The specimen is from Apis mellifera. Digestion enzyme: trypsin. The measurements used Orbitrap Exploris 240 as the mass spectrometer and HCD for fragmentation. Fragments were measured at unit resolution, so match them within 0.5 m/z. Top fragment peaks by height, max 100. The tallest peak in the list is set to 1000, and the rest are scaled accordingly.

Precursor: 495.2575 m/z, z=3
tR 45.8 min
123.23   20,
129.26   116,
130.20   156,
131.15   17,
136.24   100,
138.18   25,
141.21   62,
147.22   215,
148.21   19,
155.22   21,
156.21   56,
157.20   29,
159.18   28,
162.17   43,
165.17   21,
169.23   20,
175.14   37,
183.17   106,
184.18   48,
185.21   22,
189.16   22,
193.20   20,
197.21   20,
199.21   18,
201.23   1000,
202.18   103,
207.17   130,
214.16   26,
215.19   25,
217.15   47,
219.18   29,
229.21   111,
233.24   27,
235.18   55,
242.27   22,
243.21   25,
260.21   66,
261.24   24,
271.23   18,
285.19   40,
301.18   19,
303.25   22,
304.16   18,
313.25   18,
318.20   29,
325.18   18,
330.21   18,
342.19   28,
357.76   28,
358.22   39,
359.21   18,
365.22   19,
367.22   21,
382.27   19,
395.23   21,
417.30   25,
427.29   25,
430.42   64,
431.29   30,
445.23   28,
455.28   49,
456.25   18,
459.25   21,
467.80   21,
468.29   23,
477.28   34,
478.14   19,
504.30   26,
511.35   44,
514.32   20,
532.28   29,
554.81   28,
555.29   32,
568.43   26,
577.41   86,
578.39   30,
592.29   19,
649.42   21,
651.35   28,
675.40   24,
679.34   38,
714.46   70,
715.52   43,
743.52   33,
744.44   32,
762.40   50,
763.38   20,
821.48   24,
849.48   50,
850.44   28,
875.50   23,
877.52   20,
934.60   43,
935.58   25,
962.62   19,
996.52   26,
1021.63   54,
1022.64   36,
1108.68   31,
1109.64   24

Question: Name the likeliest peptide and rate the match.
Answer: DLFSSGYHFGLIK
Probability correct: 0.99
Close rivals: none found

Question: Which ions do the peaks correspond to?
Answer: {"147.22": "y1 +K", "260.21": "y2 +I", "430.42": "y4 +GL", "577.41": "y5 +F", "714.46": "y6 +H", "357.76": "y6++", "934.60": "y8 +GY", "467.80": "y8++", "1021.63": "y9 +S", "511.35": "y9++", "1108.68": "y10 +S", "229.21": "b2 +DL", "129.26": "y1-H2O", "130.20": "y1-NH3", "242.27": "y2-H2O", "243.21": "y2-NH3", "532.28": "b5-H2O", "201.23": "a2", "136.24": "Y immonium", "578.39": "y5 isotope", "715.52": "y6 isotope", "935.58": "y8 isotope", "1022.64": "y9 isotope", "1109.64": "y10 isotope"}

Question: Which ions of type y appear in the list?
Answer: y1, y2, y4, y5, y6, y8, y9 and y10.

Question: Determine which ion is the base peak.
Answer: The peak at m/z 201.23 comes from a2, that is, the first 2 residues (DL), charge 1+, minus CO.